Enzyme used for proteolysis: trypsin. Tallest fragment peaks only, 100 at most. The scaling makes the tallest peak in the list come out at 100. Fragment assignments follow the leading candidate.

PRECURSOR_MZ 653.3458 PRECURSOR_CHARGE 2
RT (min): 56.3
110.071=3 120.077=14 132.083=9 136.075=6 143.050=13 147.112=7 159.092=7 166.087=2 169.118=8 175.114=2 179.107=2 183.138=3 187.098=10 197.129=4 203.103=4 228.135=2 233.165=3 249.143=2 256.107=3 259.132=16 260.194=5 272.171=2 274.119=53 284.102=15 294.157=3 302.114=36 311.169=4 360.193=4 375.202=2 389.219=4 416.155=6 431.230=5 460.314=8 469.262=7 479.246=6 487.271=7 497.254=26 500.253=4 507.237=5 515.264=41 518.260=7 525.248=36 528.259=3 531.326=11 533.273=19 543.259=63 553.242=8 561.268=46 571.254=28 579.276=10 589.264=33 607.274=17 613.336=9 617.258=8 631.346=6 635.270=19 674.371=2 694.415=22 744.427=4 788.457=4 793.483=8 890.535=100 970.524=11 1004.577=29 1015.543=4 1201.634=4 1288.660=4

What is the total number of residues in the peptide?
A total of 11 residues.

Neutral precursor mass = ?
The neutral mass is 1304.677 Da, from (m/z − 1.00728) × 2.

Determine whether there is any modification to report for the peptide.
No modifications to list.

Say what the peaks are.
136.08 immonium Y
147.11 y1
159.09 immonium W
260.19 y2
274.12 a2
284.10 b2-H2O
302.11 b2
311.17 int(NPV)
360.19 int(PVY)
416.16 b3
431.23 int(PVYA)
460.31 y4
497.25 int(WNPV)
518.26 int(PVYAS)
631.35 int(PVYASI)
694.42 y6
793.48 y7
890.54 y8
1004.58 y9

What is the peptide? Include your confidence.
DWNPVYASILK (firm, 99%)

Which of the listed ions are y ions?
y1, y2, y4, y6, y7, y8 and y9.

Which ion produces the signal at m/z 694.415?
The ion y6 accounts for m/z 694.415: the last 6 residues (YASILK), charge 1+.

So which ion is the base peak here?
The annotation at m/z 890.535 is y8, which stands for the last 8 residues (PVYASILK), charge 1+.

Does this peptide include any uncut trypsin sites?
None present.